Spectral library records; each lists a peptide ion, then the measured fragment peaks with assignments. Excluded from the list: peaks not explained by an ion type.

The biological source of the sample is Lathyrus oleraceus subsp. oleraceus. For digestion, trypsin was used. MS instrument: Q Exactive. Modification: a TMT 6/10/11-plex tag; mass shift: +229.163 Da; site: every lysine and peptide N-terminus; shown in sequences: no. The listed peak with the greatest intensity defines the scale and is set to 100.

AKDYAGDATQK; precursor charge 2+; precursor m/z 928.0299
230.1702 100 tag ion
273.2124 8 a1
301.2076 8 b1
376.2757 27 y1
487.3086 4 y2-NH3
504.3342 14 y2
590.3262 8 b7++
605.3826 9 y3
630.4709 8 a2
658.4659 11 b2
676.4198 33 y4
773.4921 59 b3
791.4487 2 y5
848.4639 12 y6
908.5616 10 a4
919.5098 12 y7
936.5557 12 b4
979.6004 6 a5
1007.5952 8 b5
1064.6196 3 b6
1082.5625 13 y8
1179.6439 44 b7
1197.6005 6 y9
1250.6848 6 b8
1351.7365 5 b9
1479.7833 9 b10
1554.8572 6 y10
Probability correct: 99%

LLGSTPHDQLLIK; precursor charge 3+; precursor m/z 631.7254
110.0716 44 immonium H
207.1240 19 internal-PH-CO
216.0978 8 internal-DQ-CO
230.1702 98 tag ion
235.1189 35 internal-PH
244.0926 14 internal-DQ
253.0933 15 internal-HD
315.2589 22 a1
343.2541 41 b1
350.1451 24 internal-PHD
376.2755 87 y1
381.1512 7 internal-HDQ
456.3380 22 b2
489.3597 66 y2
513.3599 30 b3
572.3964 14 a4
582.3819 24 b4-H2O
600.3918 54 b4
602.4434 49 y3
673.4446 38 a5
683.4284 51 b5-H2O
701.4394 100 b5
715.5273 23 y4
826.5590 13 y5-NH3
843.5850 13 y5
907.5576 14 a7
935.5524 21 b7
958.6105 16 y6
1050.5785 67 b8
1178.6366 38 b9
1291.7181 8 b10
Probability correct: 99%